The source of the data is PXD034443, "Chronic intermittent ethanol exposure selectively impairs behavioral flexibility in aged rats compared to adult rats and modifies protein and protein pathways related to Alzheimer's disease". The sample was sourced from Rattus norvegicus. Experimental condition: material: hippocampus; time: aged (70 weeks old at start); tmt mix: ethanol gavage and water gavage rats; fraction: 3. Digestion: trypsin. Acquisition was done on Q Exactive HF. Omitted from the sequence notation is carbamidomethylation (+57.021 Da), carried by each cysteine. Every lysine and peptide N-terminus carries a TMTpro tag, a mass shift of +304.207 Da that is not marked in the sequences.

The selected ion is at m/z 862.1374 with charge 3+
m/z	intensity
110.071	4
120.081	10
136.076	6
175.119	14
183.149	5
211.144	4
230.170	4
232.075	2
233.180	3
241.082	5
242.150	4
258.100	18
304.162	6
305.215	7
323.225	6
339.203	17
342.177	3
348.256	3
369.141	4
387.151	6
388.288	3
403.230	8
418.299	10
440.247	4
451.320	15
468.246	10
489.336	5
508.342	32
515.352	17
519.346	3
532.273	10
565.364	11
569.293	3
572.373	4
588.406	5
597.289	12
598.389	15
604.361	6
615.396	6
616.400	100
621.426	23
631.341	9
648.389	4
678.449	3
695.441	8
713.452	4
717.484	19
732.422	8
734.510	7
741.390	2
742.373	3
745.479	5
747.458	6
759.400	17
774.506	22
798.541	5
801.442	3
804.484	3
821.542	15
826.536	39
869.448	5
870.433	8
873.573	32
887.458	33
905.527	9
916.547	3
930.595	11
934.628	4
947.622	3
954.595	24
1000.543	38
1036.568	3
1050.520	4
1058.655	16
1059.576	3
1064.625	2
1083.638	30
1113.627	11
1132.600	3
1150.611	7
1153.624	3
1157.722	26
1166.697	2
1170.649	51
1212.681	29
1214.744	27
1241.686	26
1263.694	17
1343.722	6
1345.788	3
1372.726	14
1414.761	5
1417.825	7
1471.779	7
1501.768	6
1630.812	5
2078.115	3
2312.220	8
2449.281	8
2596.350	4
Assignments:
y(1)	175.119
y(2)	304.162
y(3)	403.230
y(4)	532.273
y(5)	631.341
y(6)	759.400
y(7)	887.458
y(8)	1000.543
y(9)	1113.627
y(10)	1170.649
y(11)	1241.686
y(12)	1372.726
y(13)	1501.768
y(14)	1630.812
b(2)	515.352
b(3)	616.400
b(4)	713.452
b(5)	826.536
b(6)	954.595
b(7)	1083.638
b(8)	1212.681
b(9)	1343.722
b(10)	1414.761
b(11)	1471.779
y(6)-18	741.390
y(6)-17	742.373
y(7)-18	869.448
y(7)-17	870.433
y(10)-17	1153.624
b(3)-18	598.389
b(4)-18	695.441
a(3)	588.406
a(5)	798.541
internal PL-28	183.149
internal PL	211.144
internal LQ	242.150
internal PLQ	339.203
internal QEE-18	369.141
internal QEE	387.151
internal TPLQ	440.247
internal PLQE	468.246
internal PLQEE	597.289
tag ion	305.215
Peptide call: PLTPLQEEMAGLLQQVEVER
Conf.: 98%
Share of listed intensity explained: 57%; Cleavages seen: 18 of 19; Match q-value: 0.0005; Precursor neutral mass: 2583.390 Da; Residues the ladder does not order: P1-L2